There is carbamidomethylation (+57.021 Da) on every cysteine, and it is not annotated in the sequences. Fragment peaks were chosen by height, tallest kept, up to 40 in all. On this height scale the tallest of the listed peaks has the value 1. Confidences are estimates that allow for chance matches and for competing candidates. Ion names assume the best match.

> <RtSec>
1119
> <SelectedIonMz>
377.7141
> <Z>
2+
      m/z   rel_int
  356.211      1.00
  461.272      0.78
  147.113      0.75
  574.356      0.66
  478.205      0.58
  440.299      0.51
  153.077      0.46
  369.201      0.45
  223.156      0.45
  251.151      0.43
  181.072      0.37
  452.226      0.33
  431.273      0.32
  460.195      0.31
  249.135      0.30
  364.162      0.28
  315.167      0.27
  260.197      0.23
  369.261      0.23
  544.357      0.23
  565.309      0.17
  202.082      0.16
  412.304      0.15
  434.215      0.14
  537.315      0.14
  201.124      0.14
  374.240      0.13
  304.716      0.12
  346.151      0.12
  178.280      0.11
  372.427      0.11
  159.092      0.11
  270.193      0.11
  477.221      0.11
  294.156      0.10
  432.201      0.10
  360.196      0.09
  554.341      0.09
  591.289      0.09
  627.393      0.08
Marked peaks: [(461.272, "y5"), (147.113, "y1"), (574.356, "y6"), (153.077, "a1"), (369.201, "precursor-NH3²⁺"), (181.072, "b1"), (315.167, "internal SIGG"), (374.240, "y4"), (294.156, "b2")]
Ranked matches:
1. (carb)-HISIGGK [0.90]
Calculated mass: 753.4133 Da
Share of listed intensity explained: 35%
Bonds covered: 4 of 6
Precursor neutral mass: 753.414 Da
Stretches of unproven order: I4-G6

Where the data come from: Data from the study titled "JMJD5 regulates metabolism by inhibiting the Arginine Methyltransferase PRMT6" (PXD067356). Species in the dataset: Homo sapiens and Mus musculus. Conditions of this sample: genotype: JMJD5 catalytically dead mutant. Proteolytic enzyme: trypsin. Which instrument and fragmentation? Orbitrap Fusion Lumos and HCD.